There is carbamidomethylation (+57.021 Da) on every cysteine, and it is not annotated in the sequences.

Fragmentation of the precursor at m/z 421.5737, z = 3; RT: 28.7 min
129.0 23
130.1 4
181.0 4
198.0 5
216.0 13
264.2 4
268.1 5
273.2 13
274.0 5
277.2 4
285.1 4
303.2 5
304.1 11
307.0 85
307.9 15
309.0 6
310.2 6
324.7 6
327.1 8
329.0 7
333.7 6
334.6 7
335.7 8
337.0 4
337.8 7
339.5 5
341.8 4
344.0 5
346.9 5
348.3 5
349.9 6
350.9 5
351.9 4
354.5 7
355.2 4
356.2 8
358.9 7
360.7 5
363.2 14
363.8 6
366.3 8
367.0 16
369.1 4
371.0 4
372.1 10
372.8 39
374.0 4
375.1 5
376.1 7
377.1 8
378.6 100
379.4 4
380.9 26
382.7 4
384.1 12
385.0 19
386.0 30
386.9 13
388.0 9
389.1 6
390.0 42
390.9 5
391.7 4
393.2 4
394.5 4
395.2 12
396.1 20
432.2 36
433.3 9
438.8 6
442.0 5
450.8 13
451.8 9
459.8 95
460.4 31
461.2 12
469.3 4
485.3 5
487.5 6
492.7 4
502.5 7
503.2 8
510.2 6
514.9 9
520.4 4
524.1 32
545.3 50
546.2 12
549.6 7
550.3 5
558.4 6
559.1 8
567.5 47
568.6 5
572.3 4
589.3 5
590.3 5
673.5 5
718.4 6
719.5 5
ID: (+42.01)-SSKSASKLKRE (confident, 99%)
Modifications: acetylation on the N-terminus
Formula: C52H95N17O19
Mass error: +0.2 ppm
Precursor neutral mass: 1261.699 Da
Order taken from the database: S4-A5, L8-K9, R10-E11
Peak labels:
304.1 y2+
545.3 y4+
273.2 y4++
673.5 y5+
380.9 y6++
459.8 y8++
307.0 y8+++
524.1 y9++
567.5 y10++
378.6 y10+++
503.2 b5+
590.3 b6+
718.4 b7+
514.9 y9-H2O++
432.2 y3+ or b4+
546.2 y4+ iso1

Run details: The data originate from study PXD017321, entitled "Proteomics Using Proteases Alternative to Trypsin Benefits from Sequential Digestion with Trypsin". Source species: Schizosaccharomyces pombe OY26. Recorded for this sample: strain: oy26; material: whole cell lysate; extract: in-gel digest with GluC. The peptides come from proteins digested with Glu-C. Recorded with CID fragmentation (instrument: LTQ Orbitrap Elite). Fragment tolerance: 0.5 m/z.